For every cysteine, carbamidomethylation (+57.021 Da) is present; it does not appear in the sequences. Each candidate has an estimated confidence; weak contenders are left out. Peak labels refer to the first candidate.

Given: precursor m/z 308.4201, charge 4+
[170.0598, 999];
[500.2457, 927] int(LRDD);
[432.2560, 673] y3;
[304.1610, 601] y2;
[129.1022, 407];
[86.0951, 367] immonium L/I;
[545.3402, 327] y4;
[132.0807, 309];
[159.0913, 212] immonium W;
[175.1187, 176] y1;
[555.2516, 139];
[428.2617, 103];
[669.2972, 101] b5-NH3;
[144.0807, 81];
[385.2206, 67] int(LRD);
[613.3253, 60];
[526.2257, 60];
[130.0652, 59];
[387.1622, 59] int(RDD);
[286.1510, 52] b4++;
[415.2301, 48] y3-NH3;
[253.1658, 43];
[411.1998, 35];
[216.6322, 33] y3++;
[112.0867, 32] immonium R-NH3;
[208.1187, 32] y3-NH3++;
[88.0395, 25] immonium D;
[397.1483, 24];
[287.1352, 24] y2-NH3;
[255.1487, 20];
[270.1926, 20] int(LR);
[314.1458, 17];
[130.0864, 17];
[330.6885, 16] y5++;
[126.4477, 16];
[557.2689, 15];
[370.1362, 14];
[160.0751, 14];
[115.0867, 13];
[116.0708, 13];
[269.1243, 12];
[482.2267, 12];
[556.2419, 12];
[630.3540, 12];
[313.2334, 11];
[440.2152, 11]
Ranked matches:
1) WLRDDLKER: high
Mods: none; Formula: C54H87N17O16; Calculated monoisotopic mass: 1229.6517 Da; Precursor mass error: -0.3 ppm; Intensity explained: 60%; Bonds covered: 5 of 8; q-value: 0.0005; From protein: ABC transporter domain-containing protein (SMACR_04489, A0A8S8ZZH6); Location: 250-258; Observed mass: 1229.651 Da

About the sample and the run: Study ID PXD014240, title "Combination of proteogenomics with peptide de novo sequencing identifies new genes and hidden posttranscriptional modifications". Taxonomy: Sordaria macrospora. Recorded for this sample: strain: R19027 (wild type); genotype: wild type; genome: PRJNA391581; material: mycelium; time: 7 days; medium: BMM liquid medium; method: trypsin digestion, pH 8. The digestion used trypsin.